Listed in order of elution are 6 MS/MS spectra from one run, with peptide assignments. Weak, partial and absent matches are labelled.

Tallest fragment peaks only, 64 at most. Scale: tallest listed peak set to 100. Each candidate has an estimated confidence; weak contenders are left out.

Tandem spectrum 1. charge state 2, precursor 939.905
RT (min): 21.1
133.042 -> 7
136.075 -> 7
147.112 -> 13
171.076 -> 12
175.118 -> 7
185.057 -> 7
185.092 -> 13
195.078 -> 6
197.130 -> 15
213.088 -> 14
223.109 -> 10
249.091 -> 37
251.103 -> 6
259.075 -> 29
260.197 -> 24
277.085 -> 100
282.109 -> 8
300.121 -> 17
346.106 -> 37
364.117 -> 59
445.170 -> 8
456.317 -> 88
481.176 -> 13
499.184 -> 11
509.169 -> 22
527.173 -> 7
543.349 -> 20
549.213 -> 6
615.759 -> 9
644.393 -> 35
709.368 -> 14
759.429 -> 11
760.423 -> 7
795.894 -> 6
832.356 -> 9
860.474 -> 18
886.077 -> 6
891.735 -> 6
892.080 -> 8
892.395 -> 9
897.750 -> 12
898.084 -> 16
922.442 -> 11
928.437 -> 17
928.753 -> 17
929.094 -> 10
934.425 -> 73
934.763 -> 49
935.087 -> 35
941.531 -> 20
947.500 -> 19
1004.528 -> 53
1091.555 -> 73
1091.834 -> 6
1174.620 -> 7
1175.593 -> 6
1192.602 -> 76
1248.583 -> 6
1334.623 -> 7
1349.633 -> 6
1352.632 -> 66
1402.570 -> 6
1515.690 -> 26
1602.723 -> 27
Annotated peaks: y1 147.112; y2 260.197; y4 456.317; y5 543.349; y6 644.393; y7 759.429; y8 860.474; y9 947.500; y10 1004.528; y11 1091.555; y12 1192.602; y13 1352.632; y14 1515.690; y15 1602.723; b2 277.085; b3 364.117; b4 527.173; y12-NH3 1175.593; y13-H2O 1334.623; b2-CH4SO 213.088; b2-H2O 259.075; b3-CH4SO 300.121; b3-H2O 346.106; b4-H2O 509.169; a2 249.091; a4 499.184; SP internal 185.092; PV internal 197.130; SY-CO internal 223.109; SY internal 251.103; immonium C(cam) 133.042; immonium Y 136.075
Proposed peptide: M[Oxidation]ESYC[Carbamidomethyl]TSGSTDTSPVIK
Probability correct: 99%
Formula: C76H123N19O32S2
Species: Bos taurus

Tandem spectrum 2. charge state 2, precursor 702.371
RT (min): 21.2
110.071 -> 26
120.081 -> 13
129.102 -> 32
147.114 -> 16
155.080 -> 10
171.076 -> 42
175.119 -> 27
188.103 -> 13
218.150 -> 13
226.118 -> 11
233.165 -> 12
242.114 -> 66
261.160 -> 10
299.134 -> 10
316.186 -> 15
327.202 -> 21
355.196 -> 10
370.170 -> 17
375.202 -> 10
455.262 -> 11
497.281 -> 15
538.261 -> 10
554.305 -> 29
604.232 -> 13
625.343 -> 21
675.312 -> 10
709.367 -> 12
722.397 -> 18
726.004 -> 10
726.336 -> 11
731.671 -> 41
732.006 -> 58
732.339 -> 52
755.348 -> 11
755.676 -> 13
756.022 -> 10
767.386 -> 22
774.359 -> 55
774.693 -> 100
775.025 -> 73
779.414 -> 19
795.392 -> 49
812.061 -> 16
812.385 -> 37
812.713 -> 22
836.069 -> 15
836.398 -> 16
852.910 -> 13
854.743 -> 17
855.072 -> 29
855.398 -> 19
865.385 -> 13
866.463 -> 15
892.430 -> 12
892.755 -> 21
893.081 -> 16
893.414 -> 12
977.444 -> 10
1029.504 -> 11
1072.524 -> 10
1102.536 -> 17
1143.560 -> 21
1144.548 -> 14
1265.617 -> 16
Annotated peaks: y1 175.119; y6 767.386; y7 866.463; y8 1029.504; y9 1143.560; b2 261.160; b3 375.202; b4 538.261; a2 233.165; immonium H 110.071; immonium F 120.081
Proposed peptide: FLNYVQAQHQR
Probability correct: 90%
Formula: C63H94N20O17
Species: Bos taurus

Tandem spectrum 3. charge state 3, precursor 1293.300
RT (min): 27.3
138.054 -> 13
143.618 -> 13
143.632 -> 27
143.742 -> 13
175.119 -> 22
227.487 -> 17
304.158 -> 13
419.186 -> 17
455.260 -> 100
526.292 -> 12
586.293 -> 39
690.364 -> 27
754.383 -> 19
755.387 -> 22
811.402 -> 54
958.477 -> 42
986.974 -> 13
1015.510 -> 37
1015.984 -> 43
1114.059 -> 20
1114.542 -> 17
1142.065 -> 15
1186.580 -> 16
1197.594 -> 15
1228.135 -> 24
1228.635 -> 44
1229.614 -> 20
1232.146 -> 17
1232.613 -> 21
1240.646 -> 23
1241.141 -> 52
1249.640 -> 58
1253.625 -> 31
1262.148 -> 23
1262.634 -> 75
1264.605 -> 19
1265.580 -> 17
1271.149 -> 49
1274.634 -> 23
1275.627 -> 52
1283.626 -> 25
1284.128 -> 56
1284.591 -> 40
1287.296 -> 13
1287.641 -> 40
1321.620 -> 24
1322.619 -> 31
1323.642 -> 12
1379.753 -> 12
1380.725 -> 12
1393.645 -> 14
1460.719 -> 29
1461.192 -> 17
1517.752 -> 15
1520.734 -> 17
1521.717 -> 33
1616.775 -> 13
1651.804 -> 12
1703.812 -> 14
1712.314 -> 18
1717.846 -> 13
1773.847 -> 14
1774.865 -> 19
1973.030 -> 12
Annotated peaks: y4 455.260; y5 526.292; y17 1651.804; y26(2+) 1253.625; y30(2+) 1460.719; b9 958.477; b22(2+) 1114.059; b35(2+) 1712.314; y33-NH3(2+) 1616.775; y36-NH3(2+) 1774.865; b35-NH3(2+) 1703.812; parent-H2O(3+) 1287.296; parent-NH3(3+) 1287.641
Proposed peptide: KPSSQTSELPSETSGVAKPEEGPPTGSVSGNDITAPPNK
Probability correct: 60%

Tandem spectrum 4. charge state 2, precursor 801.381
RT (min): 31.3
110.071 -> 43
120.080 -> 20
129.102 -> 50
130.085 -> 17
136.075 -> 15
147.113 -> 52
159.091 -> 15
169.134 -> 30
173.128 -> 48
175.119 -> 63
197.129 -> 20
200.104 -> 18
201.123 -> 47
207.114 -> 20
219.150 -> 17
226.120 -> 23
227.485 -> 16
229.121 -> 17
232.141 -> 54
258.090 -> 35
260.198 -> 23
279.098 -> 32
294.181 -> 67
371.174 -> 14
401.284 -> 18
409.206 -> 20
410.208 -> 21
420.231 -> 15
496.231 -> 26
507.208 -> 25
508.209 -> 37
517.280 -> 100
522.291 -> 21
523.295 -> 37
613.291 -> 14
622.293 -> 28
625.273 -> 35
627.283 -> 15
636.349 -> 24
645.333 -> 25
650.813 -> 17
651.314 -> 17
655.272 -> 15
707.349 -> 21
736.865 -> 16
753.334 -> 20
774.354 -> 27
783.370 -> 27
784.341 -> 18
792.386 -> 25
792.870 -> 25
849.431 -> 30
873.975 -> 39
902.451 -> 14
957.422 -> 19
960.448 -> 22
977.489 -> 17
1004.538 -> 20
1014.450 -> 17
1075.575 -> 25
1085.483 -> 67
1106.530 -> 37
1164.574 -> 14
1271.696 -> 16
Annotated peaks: y1 147.113; y2 260.198; y3 420.231; y4 517.280; y6 645.333; y8 849.431; y9 977.489; y10 1106.530; y11(2+) 622.293; y12(2+) 650.813; y13(2+) 707.349; b5 496.231; b6 625.273; b7 753.334; b9 957.422; b10 1014.450; b11 1085.483; y1-H2O 129.102; y1-NH3 130.085; y9-NH3 960.448; y11-H2O(2+) 613.291; parent-H2O(2+) 792.386; parent-NH3(2+) 792.870; GAP internal 226.120; PC[Carbamidomethyl] internal 258.090; PC[Carbamidomethyl]L internal 371.174; immonium H 110.071; immonium F 120.080; y12(2+) iso1 651.314
Proposed peptide: MGLGHEQGFGAPC[Carbamidomethyl]LK
Probability correct: 99%
Formula: C69H108N20O20S2
Species: Bos taurus

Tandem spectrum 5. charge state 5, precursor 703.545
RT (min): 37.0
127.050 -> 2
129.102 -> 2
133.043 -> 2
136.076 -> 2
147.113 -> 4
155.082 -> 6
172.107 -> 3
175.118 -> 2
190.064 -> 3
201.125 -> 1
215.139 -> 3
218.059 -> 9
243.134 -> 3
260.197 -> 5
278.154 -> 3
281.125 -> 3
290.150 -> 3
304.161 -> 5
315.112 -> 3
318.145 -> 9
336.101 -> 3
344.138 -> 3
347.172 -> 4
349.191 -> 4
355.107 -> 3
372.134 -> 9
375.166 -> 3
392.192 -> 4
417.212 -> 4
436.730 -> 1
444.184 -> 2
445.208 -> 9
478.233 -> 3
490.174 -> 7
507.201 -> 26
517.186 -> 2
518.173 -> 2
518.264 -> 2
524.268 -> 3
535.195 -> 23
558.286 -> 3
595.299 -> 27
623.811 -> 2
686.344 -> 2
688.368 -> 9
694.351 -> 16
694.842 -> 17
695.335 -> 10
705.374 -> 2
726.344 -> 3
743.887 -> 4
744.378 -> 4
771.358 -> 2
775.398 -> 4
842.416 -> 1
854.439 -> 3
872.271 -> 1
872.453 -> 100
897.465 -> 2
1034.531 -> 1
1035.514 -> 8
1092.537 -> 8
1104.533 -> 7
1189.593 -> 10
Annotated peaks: y1 175.118; y7 897.465; y8 1034.531; y12(2+) 694.351; y13(2+) 743.887; b2 243.134; b15(2+) 771.358; y18-H2O(2+) 1035.514; y19-NH3(2+) 1092.537; a2 215.139; immonium C(cam) 133.043
Proposed peptide: IESSSSHVAEGQTLDLNC[Carbamidomethyl]VVPGQAHAQVTWHR
Probability correct: 60%
Likely interfering peptide: C[Carbamidomethyl]GPGYPSPLEAMK/2 at m/z 703.82, with y1 147.113; b2 218.059; y2 278.154; b3 315.112; y3 349.191; b4 372.134; y4 478.233; b5 535.195; y6 688.368; y7 775.398; y8 872.453; y11 1189.593

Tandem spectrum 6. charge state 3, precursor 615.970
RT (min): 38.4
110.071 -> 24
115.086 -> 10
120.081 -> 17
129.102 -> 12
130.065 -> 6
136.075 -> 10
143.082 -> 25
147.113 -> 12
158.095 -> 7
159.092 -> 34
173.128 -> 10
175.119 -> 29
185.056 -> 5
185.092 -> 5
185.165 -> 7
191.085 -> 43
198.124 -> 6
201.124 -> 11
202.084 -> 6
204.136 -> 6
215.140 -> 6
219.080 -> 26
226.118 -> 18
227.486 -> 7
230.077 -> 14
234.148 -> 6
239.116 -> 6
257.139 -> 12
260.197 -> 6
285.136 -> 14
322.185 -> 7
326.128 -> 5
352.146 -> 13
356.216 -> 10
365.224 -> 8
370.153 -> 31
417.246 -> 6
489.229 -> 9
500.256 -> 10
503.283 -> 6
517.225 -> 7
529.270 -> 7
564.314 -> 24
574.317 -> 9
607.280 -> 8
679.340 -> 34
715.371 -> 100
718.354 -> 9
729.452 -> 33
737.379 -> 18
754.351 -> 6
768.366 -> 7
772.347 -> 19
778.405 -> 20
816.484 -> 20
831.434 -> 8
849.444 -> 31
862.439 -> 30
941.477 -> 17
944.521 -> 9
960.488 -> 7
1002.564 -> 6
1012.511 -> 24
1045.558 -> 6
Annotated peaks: y1 175.119; y3 417.246; y4 564.314; y5 679.340; y6 778.405; y7 849.444; b6 772.347; y1-NH3 158.095; y7-H2O 831.434; y9-NH3(2+) 529.270; immonium F 120.081; immonium Y 136.075
Proposed peptide: KYYSTEPQAVDFLER
Probability correct: 99%
Formula: C84H124N20O27
Species: Bos taurus
Likely interfering peptide: SMAGFYANLEK/2 at m/z 615.79, with y1 147.113; b2 219.080; y4 503.283; y5 574.317; y6 737.379; y8 941.477; y9 1012.511

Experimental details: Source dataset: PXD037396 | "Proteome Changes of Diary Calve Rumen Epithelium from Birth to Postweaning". Material from Bos taurus was analysed. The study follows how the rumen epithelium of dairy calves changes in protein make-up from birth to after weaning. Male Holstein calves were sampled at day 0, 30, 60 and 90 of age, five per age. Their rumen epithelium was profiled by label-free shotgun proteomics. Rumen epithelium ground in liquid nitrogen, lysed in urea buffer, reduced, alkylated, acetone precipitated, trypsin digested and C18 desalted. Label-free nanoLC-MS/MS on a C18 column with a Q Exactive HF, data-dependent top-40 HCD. Recorded for this sample: strain: Holstein; material: rumen epithelium. Proteins were digested with trypsin. MS/MS on Q Exactive HF, fragmentation by HCD.